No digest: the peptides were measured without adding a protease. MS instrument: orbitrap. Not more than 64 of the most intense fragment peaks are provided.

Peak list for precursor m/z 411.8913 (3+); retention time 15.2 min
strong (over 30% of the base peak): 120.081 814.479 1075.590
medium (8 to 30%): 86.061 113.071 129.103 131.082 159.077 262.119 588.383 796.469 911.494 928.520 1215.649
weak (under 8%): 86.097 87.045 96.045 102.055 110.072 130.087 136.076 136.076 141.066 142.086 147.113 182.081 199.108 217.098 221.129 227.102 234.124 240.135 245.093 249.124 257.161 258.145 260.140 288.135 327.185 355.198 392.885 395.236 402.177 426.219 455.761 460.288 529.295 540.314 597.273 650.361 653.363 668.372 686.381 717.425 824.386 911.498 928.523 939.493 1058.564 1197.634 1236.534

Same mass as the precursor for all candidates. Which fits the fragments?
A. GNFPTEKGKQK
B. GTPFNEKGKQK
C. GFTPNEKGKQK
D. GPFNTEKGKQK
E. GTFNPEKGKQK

E, that is, GTFNPEKGKQK.

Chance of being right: 99%
Peak labels: y1 at 147.113 | y4 at 460.288 | y5 at 588.383 | y6 at 717.425 | y7 at 814.479 | y8 at 928.520 | y9 at 1075.590 | y10(3+) at 392.885 | b2 at 159.077 | y1-H2O at 129.103 | y1-NH3 at 130.087 | y2-H2O at 257.161 | y2-NH3 at 258.145 | y7-H2O at 796.469 | y8-NH3 at 911.494 | y8-H2O(2+) at 455.761 | y9-NH3 at 1058.564 | y9-H2O(2+) at 529.295 | b2-H2O at 141.066 | b3-H2O at 288.135 | b4-H2O at 402.177 | a2 at 131.082 | internal PE-CO at 199.108 | internal TF-CO at 221.129 | internal PE at 227.102 | internal FN-CO at 234.124 | internal TF at 249.124 | internal FN at 262.119 | internal PEK at 355.198 | internal PEKGK at 540.314 | internal PEKGKQ at 668.372 | imm. E at 102.055 | imm. F at 120.081